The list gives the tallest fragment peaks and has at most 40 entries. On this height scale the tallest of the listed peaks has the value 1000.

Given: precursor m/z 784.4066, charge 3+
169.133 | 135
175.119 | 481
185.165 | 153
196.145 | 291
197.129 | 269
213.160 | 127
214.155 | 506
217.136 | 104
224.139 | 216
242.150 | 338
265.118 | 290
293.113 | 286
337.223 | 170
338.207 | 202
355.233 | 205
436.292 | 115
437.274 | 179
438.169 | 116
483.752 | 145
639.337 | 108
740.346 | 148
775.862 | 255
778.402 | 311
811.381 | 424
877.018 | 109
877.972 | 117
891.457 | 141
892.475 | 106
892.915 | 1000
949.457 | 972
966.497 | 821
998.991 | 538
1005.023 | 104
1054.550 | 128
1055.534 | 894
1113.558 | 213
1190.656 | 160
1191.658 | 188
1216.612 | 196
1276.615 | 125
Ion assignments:
892.915	y15++
949.457	y16++
1055.534	y18++
998.991	y17++
214.155	a2
175.119	y1
811.381	y14++
242.150	b2
778.402	prec-H2O+++
775.862	y13++
224.139	b2-H2O
355.233	b3
338.207	b3-NH3
437.274	b4-NH3
337.223	b3-H2O
185.165	int LV-CO
740.346	y12++
213.160	int LV
436.292	b4-H2O
Sequence: QILVIYAAVNGFC(+57.02)DRMPLDR (0.90)
Modified residues: carbamidomethylation on C13; Chemical formula: C104H167N29O29S2; Cleavages seen: 8 of 19; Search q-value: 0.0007; Observed mass: 2350.198 Da

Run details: Proteins were cut into peptides with trypsin. MS/MS acquired on Q Exactive HF.